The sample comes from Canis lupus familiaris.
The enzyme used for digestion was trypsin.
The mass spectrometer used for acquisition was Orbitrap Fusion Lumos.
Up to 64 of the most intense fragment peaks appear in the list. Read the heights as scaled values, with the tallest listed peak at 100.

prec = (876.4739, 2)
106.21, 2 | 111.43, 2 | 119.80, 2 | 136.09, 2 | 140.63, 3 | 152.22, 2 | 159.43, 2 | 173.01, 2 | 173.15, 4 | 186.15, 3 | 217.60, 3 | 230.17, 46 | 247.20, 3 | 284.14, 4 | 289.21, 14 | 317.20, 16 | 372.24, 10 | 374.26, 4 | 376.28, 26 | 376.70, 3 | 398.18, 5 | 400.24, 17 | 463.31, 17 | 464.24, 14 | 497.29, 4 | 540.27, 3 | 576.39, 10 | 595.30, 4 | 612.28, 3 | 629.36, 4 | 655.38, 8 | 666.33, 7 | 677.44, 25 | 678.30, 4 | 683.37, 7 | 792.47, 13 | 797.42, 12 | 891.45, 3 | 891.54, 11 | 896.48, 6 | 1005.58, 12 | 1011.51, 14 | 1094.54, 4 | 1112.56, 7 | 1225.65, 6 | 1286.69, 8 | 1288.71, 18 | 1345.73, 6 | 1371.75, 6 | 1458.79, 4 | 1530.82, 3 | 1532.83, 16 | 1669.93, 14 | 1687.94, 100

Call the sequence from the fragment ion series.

The precursor's neutral mass is 1750.933 Da, given m/z 876.4739 and charge 2+.

From a start of water plus a proton (19.018), the y ions read from the C-terminal end:
y1 376.28: +357.26 = K(+229.16)
y2 463.31: +87.03 = S
y3 576.39: +113.08 = L/I
y4 677.44: +101.05 = T
y5 792.47: +115.03 = D
y6 891.54: +99.07 = V
y7 1005.58: +114.04 = N
y9 1288.71: +283.13 = maybe P + W; order not shown
What is left from the last y ion to MH+: 463.23 = maybe C + M, or M(+15.99) + S, after taking off the terminal +229.16; order not shown

Here is the b series, read from the N-terminus and starting from a proton (1.007):
b1 317.20: +316.19 = S with the terminal +229.16
b2 464.24: +147.04 = M(+15.99)

These steps get as far as [TMT6plex]-SM[Oxidation]{283.13}NVDTLSK[TMT6plex], leaving the gaps open. Any L could be I.

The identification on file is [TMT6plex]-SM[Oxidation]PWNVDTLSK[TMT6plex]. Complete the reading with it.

PW weighs 283.132, for the gap of 283.13.
Its calculated mass is 1750.933 Da, and the precursor gives 1750.933.

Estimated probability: 0.99
Assignments: {"230.17": "whole tag", "376.28": "y1", "677.44": "y4", "1288.71": "y9", "463.31": "y2", "400.24": "b2-CH4SO", "317.20": "b1", "1011.51": "b7-CH4SO", "289.21": "a1", "464.24": "b2", "792.47": "y5", "797.42": "b5-CH4SO", "1005.58": "y7", "891.54": "y6", "576.39": "y3", "683.37": "b4-CH4SO", "1112.56": "b8-CH4SO", "896.48": "b6-CH4SO", "1225.65": "b9-CH4SO", "1371.75": "y10-CH4SO", "398.18": "PWN internal", "497.29": "b3-CH4SO", "612.28": "PWNVD internal"}